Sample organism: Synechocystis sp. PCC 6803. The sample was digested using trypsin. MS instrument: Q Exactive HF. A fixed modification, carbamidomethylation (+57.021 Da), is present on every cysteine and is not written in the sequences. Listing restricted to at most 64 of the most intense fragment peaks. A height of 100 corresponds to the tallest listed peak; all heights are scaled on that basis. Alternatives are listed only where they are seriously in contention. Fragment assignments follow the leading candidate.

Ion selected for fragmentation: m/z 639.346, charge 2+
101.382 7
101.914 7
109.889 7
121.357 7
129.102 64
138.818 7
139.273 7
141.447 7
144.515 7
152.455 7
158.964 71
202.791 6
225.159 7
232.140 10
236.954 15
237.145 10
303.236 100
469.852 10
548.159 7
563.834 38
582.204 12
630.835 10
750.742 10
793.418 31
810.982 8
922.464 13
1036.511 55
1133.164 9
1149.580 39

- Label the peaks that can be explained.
  232.14 y2+ +GR, 793.42 y7+, 922.46 y8+ +E, 1036.51 y9+ +N, 1149.58 y10+ +L, 225.16 b2-NH3+, 630.84 precursor-NH3++

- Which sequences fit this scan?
  KLNEGEVYLGR
Estimated confidence: very strong

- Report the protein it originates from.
  Polyribonucleotide nucleotidyltransferase (pnp, P72659), residues 629 to 639.

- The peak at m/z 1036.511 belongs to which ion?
  Ion y9+ is the peak at m/z 1036.511: the last 9 residues (NEGEVYLGR), charge 1+.